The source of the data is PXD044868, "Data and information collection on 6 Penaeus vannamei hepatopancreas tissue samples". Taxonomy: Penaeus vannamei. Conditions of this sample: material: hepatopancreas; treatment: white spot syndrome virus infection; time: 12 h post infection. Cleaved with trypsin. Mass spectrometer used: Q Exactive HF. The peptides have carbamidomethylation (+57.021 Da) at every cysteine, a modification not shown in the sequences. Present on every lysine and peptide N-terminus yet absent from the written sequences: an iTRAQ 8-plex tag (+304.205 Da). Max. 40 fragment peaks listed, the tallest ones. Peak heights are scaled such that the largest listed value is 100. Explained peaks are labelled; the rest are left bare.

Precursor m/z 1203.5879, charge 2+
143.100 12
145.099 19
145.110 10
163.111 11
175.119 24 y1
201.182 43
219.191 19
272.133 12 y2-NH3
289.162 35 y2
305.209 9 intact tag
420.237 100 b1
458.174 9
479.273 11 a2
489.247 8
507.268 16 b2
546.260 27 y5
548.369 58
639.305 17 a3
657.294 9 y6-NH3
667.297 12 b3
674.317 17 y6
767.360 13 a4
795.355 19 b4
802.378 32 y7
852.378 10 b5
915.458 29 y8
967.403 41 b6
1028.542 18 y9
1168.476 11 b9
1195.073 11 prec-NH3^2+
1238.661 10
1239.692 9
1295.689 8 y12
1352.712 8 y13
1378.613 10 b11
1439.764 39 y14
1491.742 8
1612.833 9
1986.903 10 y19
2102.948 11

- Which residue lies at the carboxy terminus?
  That is arginine (R).

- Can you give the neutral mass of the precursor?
  2405.161 Da = 2 × (m/z − 1.00728).

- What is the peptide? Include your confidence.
  DSCQGDSGGPLLLQQGAENR
Confidence: near certain
Other contenders: none found

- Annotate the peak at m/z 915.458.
  That's y8 at m/z 915.458, in other words the last 8 residues (LQQGAENR), charge 1+.